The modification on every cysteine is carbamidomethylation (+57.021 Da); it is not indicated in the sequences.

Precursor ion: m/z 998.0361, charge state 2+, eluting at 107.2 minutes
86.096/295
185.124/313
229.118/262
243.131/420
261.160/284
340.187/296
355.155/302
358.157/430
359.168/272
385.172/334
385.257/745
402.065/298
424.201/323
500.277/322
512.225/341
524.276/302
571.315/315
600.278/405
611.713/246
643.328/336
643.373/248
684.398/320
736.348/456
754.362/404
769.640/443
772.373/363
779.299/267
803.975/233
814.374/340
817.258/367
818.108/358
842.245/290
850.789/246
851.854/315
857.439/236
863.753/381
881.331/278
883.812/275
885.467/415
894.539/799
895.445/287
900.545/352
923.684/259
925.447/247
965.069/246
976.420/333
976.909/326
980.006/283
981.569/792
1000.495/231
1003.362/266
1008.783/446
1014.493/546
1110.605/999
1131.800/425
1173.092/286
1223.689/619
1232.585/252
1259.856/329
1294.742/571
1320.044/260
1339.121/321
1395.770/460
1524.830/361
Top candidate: EIDIETALESPIIADPLR (0.98)
Modified residues: none | Elemental formula: C88H147N21O31 | Calculated monoisotopic mass: 1994.0572 Da | Share of listed intensity explained: 42% | Bond coverage: 13 of 17 | Source protein: 3-ketoacyl-CoA thiolase (bktBa, I3RA72) | Residues: 184-201 | Species: Haloferax mediterranei | Observed mass: 1994.058 Da
Peak labels: 385.26 (y3), 500.28 (y4), 571.32 (y5), 684.40 (y6), 894.54 (y8), 981.57 (y9), 1110.61 (y10), 1223.69 (y11), 1294.74 (y12), 1395.77 (y13), 1524.83 (y14), 243.13 (b2), 358.16 (b3), 600.28 (b5), 772.37 (b7), 885.47 (b8), 1014.49 (b9), 754.36 (b7-H2O), 229.12 (internal-ID), 86.10 (imm. L/I)

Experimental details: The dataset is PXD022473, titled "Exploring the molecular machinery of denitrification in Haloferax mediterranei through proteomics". Taxonomy: Haloferax mediterranei ATCC 33500. Sample conditions: strain: R-4 (ATCC 33500); material: membrane fraction (detergent micelles); genotype: wild type; treatment: anaerobic with 50 mM nitrate (denitrifying); time: 6 days anaerobic incubation; medium: 20% salt water with 0.5% yeast extract; extract: Triton X-100 solubilised membrane proteins; method: reversed-phase peptide LC, positive ESI QTOF, Auto MS/MS. Enzyme: trypsin. Fragmentation | CID.